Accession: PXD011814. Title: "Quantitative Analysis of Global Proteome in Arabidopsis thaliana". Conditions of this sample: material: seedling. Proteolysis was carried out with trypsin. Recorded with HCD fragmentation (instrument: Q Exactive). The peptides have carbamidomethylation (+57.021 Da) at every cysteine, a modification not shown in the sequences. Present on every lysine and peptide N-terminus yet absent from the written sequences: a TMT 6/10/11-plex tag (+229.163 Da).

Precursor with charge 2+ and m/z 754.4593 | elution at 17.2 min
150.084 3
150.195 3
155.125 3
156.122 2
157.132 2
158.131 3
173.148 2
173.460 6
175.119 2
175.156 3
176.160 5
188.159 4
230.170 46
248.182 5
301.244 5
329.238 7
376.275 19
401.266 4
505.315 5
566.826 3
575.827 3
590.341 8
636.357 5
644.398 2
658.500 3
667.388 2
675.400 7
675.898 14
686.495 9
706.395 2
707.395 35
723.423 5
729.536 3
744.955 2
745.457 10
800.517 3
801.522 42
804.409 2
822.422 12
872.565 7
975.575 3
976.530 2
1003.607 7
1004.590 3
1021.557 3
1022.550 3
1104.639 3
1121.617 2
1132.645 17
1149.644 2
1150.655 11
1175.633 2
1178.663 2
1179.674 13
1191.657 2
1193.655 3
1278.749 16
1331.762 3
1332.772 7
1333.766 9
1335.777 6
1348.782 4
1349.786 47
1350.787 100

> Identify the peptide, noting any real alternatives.
VKDAMEK (99%)

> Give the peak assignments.
230.17 whole tag, 301.24 a1, 329.24 b1, 376.28 y1, 505.32 y2, 566.83 b6²⁺, 590.34 y6²⁺, 636.36 y3, 658.50 a2, 686.50 b2, 707.40 y4, 745.46 parent-H2O²⁺, 801.52 b3, 804.41 y5-H2O, 822.42 y5, 872.57 b4, 1003.61 b5, 1132.65 b6, 1179.67 y6